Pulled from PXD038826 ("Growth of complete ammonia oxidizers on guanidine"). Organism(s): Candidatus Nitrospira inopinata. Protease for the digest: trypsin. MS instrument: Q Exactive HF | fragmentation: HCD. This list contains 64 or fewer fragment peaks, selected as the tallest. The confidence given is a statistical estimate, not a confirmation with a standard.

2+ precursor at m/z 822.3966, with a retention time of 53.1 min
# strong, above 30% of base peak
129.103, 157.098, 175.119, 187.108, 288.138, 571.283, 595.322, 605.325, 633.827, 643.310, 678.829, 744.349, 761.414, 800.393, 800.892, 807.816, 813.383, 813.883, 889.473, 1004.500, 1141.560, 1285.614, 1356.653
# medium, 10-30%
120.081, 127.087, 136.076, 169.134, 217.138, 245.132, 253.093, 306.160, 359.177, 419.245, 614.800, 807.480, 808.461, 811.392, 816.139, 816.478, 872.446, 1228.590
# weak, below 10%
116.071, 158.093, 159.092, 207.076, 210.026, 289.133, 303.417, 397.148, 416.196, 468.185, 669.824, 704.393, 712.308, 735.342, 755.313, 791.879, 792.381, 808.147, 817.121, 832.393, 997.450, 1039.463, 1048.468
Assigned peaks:
| m/z | ion |
|---|---|
| 129.103 | a1 |
| 157.098 | b1 |
| 158.093 | y1-NH3 |
| 159.092 | W immonium |
| 175.119 | y1 |
| 217.138 | internal-LM-CO |
| 245.132 | internal-LM |
| 253.093 | internal-HD |
| 288.138 | b2 |
| 289.133 | y2-NH3 |
| 306.160 | y2 |
| 359.177 | b3 |
| 397.148 | internal-GSHD |
| 416.196 | b4 |
| 419.245 | y3 |
| 468.185 | internal-SHDQ |
| 571.283 | y9^2 |
| 605.325 | y4 |
| 614.800 | y10^2 |
| 643.310 | y11^2 |
| 669.824 | b12^2 |
| 678.829 | y12^2 |
| 704.393 | y5 |
| 735.342 | b13^2 |
| 744.349 | y13^2 |
| 755.313 | b7 |
| 761.414 | y6 |
| 813.383 | parent-H2O^2 |
| 813.883 | parent-NH3^2 |
| 872.446 | y7-NH3 |
| 889.473 | y7 |
| 1004.500 | y8 |
| 1039.463 | b10 |
| 1141.560 | y9 |
| 1228.590 | y10 |
| 1285.614 | y11 |
| 1356.653 | y12 |
Candidate sequences:
1) [Carbamyl]-LMAGSHDQGVWLMR, probability 0.90
Calculated mass: 1642.7708 Da | Precursor error: +4.8 ppm | Share of listed intensity explained: 63% | Taxon: Candidatus Nitrospira | Precursor neutral mass: 1642.779 Da | Order not shown by the fragments: none